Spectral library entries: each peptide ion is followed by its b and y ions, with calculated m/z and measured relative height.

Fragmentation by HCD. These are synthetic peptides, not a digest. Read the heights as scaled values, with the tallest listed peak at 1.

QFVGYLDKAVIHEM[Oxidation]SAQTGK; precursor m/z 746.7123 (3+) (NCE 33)
- 147.113 1.00 y1
- 204.134 0.72 y2
- 276.134 0.75 b2
- 305.182 0.77 y3
- 375.203 0.49 b3
- 502.727 0.57 y9²⁺
- 591.310 0.21 y6
- 595.287 0.19 b5
- 644.322 0.18 y12²⁺
- 708.369 0.36 y13²⁺
- 708.372 0.36 b6
- 738.345 0.62 y7
- 765.883 0.34 y14²⁺
- 822.425 0.50 y15²⁺
- 867.388 0.51 y8
- 932.467 0.74 y17²⁺
- 982.001 0.44 y18²⁺
- 1004.447 0.63 y9
- 1117.531 0.17 y10
- 1287.636 0.15 y12

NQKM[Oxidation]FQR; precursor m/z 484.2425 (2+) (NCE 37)
- 175.119 0.83 y1
- 303.178 0.28 y2
- 363.192 0.47 y5²⁺
- 371.204 0.06 b3
- 427.221 0.07 y6²⁺
- 450.246 1.00 y3
- 597.281 0.62 y4
- 725.376 0.62 y5
- 853.435 0.03 y6

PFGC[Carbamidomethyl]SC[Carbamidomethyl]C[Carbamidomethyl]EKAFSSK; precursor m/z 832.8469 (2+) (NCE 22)
- 147.113 0.05 y1
- 234.145 0.25 y2
- 245.128 0.15 b2
- 302.150 0.12 b3
- 321.177 0.44 y3
- 462.181 0.17 b4
- 468.245 0.25 y4
- 539.282 0.25 y5
- 549.213 0.07 b5
- 599.228 0.06 b10²⁺
- 667.377 0.17 y6
- 682.276 0.11 y11²⁺
- 710.786 1.00 y12²⁺
- 716.278 0.06 b12²⁺
- 784.321 0.68 y13²⁺
- 956.451 0.11 y8
- 998.316 0.13 b8
- 1116.481 0.16 y9
- 1126.411 0.15 b9
- 1197.449 0.17 b10
- 1203.513 0.25 y10
- 1344.517 0.31 b11
- 1420.565 0.28 y12
- 1431.549 0.13 b12

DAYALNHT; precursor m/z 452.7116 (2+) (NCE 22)
- 120.066 0.01 y1
- 187.071 0.35 b2
- 257.124 0.08 y2
- 350.135 0.30 b3
- 359.680 0.66 y6²⁺
- 371.167 0.17 y3
- 393.182 0.01 b7²⁺
- 395.198 0.02 y7²⁺
- 421.172 0.15 b4
- 484.251 0.49 y4
- 534.256 0.03 b5
- 555.289 1.00 y5
- 718.352 0.80 y6
- 785.358 0.01 b7